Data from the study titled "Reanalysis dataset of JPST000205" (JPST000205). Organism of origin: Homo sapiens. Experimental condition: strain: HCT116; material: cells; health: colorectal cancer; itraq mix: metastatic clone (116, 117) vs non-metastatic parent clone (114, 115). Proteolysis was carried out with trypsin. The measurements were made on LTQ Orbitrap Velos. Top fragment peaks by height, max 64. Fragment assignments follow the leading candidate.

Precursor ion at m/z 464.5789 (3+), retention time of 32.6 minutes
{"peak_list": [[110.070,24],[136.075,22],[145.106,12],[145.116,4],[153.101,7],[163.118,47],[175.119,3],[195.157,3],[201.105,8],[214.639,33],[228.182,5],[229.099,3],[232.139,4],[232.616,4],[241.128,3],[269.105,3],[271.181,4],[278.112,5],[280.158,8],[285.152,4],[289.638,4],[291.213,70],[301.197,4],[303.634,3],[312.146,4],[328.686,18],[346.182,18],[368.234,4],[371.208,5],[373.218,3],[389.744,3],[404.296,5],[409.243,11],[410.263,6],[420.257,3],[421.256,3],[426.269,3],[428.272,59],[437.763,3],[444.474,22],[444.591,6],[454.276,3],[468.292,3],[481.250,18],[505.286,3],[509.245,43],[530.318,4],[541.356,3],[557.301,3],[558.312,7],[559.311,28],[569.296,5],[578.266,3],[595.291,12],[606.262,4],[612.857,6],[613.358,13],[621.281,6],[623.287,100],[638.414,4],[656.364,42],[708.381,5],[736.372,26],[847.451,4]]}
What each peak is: 291.213: y(1)+ +K(itraq4); 428.272: y(2)+ +H; 214.639: y(2)++; 559.311: y(3)+ +M; 280.158: y(3)++; 656.364: y(4)+ +P; 328.686: y(4)++; 232.139: b(1)+ +(itraq4)-S; 346.182: b(2)+ +N; 509.245: b(3)+ +Y; 623.287: b(4)+ +N; 736.372: b(5)+ +L; 410.263: y(2)-H2O+; 606.262: b(4)-NH3+; 481.250: a(3)+; 595.291: a(4)+; 201.105: internal PM-CO; 229.099: internal PM; 269.105: internal MH; 278.112: internal NY; 110.070: H immonium; 136.075: Y immonium
Putative peptide: (itraq4)-SNYNLPMHK(itraq4)
Probability: 99%
PTMs: an iTRAQ 4-plex tag on the N-terminus and an iTRAQ 4-plex tag on K9
Elemental formula: C56[13C]6H98N16[15N]2O16S
Calculated mass: 1390.7271 Da
Bonds covered: 8 of 8
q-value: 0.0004
Species: Homo sapiens
Observed mass: 1390.715 Da
Residues whose order the peaks leave open: none